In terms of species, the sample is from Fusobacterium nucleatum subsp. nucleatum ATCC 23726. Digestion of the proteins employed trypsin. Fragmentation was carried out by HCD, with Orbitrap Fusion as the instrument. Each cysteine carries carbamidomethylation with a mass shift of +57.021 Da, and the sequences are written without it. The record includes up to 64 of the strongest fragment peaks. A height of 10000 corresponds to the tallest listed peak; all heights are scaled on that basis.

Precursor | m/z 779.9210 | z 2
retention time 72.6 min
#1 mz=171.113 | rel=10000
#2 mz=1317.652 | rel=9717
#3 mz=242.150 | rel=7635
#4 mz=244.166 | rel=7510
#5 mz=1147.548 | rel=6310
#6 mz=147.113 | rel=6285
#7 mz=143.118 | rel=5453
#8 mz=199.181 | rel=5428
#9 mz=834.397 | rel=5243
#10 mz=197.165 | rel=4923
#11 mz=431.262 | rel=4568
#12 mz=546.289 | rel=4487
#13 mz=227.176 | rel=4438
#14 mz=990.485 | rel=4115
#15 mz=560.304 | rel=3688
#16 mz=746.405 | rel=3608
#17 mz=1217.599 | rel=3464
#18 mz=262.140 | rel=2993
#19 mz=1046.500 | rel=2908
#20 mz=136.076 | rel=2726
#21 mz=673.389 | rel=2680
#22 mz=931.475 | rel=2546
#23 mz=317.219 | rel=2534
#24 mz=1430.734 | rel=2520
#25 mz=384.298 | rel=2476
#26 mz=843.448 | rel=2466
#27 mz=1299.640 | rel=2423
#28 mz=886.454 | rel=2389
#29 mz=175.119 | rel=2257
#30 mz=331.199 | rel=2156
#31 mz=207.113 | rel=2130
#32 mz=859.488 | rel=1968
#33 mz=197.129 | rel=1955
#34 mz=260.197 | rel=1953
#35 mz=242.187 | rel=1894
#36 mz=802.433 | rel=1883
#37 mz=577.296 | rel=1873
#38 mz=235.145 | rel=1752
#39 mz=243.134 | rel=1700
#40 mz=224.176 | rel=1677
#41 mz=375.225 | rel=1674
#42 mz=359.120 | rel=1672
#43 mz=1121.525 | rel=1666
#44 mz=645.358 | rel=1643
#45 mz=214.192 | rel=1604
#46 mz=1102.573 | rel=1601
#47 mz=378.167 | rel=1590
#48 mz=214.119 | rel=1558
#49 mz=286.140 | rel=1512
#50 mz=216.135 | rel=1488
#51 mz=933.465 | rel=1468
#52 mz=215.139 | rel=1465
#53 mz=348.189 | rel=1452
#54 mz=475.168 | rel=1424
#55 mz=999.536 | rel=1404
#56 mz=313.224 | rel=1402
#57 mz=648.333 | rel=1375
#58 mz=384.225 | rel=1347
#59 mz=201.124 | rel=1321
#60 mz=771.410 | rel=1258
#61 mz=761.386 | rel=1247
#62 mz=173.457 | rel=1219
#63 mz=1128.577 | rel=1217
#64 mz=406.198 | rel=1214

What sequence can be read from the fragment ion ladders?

Converting the precursor at m/z 779.9210 (2+) to neutral mass gives 1557.827 Da.

Reading the y ions from the C-terminus, with water plus a proton (19.018) as the start:
y1 147.113: +128.095 = K
y2 260.197: +113.084 = L/I
y3 317.219: +57.022 = G
y4 431.262: +114.043 = N
y5 560.304: +129.042 = E
y6 673.389: +113.085 = L/I
y7 802.433: +129.044 = E
y8 931.475: +129.042 = E
y9 1046.500: +115.025 = D
y10 1147.548: +101.048 = T
y12 1317.652: +170.104 = tentatively A + V, or G + L/I, order unknown
y13 1430.734: +113.082 = L/I
Spacing between the final y ion and MH+: 128.10 = K

With a proton (1.007) as the starting point, the b ladder from the N-terminus reads:
b2 242.187: +241.180 = tentatively K + L/I, order unknown
b 886.454: +644.267 = an unresolved gap
b 999.536: +113.082 = L/I
b 1128.577: +129.041 = E
b 1299.640: +171.063 = tentatively G + N, order unknown
Going from the last b ion to the whole peptide (MH+ minus water): 241.18 = tentatively K + L/I, order unknown

Reading, N- to C-terminus: KL(170.104 Da)TDEELENGLK (unresolved stretches are given as masses). I and L are not distinguished.

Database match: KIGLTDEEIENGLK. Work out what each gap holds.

The gap of 170.104 is GL, calculated 170.106.
Whole peptide: calculated 1557.825 Da, measured 1557.827.

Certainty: confident
Fragment ions: 147.113: y1, 214.192: a2, 224.176: b2-H2O, 242.187: b2, 260.197: y2, 317.219: y3, 431.262: y4, 475.168: int. TDEE, 560.304: y5, 673.389: y6, 771.410: precursor-NH3^2, 802.433: y7, 886.454: b8, 931.475: y8, 999.536: b9, 1046.500: y9, 1128.577: b10, 1147.548: y10, 1299.640: b12, 1317.652: y12, 1430.734: y13
Looks chimeric with: VAAVDGGEITVGNLDK, 2+, precursor 779.41. Ions: 171.113: b2, 242.150: b3, 262.140: y2, 375.225: y3, 546.289: y5, 645.358: y6, 746.405: y7, 859.488: y8, 1102.573: y11, 1217.599: y12